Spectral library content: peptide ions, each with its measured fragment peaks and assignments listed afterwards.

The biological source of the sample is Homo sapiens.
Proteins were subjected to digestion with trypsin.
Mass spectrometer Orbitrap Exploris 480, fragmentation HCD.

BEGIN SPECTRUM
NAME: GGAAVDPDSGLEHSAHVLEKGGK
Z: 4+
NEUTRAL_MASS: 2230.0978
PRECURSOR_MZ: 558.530
# m/z (Th)	Rel. Int. [%]	annotation
186.086	100.00	b3
587.634	90.14	y17(3+)
774.907	58.74	y15(2+)
832.421	56.67	y16(2+)
880.948	49.17	y17(2+)
257.123	48.11	b4
143.117	45.47	internal AV-CO
141.065	44.92
129.102	35.44	y1-H2O
185.091	32.34	internal DP-CO
213.086	30.89	internal DP
229.129	27.66	a4
731.390	26.96	y14(2+)
631.376	25.20	y6
581.632	25.00
261.155	23.73	y3
110.071	23.01	immonium H
171.112	21.95	internal AV
625.975	17.09	y18(3+)
581.820	16.48	y11(2+)
582.310	15.56
389.248	15.45	y4
730.447	15.31	y7
215.102	14.82	internal VD
938.957	14.74
115.050	14.71	b2
212.102	14.68
187.108	14.65	y2-NH3
518.294	12.56	y5
938.475	12.56
620.307	12.32
1025.571	12.31	y10
240.133	12.08
646.339	12.00	y12(2+)
120.080	11.98
328.113	11.46	internal DPD
147.112	11.28	y1
143.081	10.82	internal AA
328.196	10.71	a5
115.086	10.68	internal AA-CO
516.939	10.34	y15(3+)
637.334	10.33	y12-H2O(2+)
169.096	10.30
867.504	10.30	y8
765.903	10.18	y15-H2O(2+)
823.416	9.85	y16-H2O(2+)
286.138	9.67	internal AVD
516.228	9.03
560.320	8.66
130.085	8.25	y1-NH3
871.942	8.01	y17-H2O(2+)
356.190	7.97	b5
816.899	7.23
1162.628	7.12	y11
702.883	7.03	y13(2+)
502.229	6.96
311.170	6.86
175.118	6.84
555.282	6.62	y16(3+)
187.142	6.60
513.288	6.06	y10(2+)
129.066	5.96	internal GA
619.973	5.84
434.254	5.62	y8(2+)
END SPECTRUM
Confidence: 99%